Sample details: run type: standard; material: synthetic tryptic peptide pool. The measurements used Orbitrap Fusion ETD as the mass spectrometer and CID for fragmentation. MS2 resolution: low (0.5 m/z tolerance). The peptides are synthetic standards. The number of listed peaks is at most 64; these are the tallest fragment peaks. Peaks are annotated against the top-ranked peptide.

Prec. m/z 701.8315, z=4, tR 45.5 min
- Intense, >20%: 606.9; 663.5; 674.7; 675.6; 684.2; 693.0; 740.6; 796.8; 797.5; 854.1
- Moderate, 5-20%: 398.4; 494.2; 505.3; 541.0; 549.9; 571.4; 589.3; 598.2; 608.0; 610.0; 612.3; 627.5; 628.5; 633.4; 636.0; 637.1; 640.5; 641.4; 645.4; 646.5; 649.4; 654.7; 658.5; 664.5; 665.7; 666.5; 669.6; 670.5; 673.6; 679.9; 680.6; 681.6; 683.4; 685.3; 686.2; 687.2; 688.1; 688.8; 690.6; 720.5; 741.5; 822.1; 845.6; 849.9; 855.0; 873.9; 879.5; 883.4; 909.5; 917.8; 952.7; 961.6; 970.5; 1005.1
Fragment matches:
740.6  y12++
854.1  y14++
663.5  b12++
606.9  b11++
796.8  y13++
879.5  y22+++
961.6  y16++
917.8  y15++
549.9  b10++
670.5  y17+++
1005.1  y17++
641.4  y16+++
658.5  y6-H2O
633.4  b6
970.5  b9
883.4  b8
505.3  b5
Sequence: APAQHQYSSQNLMEM(ox)VHC(cam)FVALAR
P(correct): 80%
Runners-up: APAQHQYSSQNLM(ox)EMVHC(cam)FVALAR (5%)
The site of the modification is ambiguous.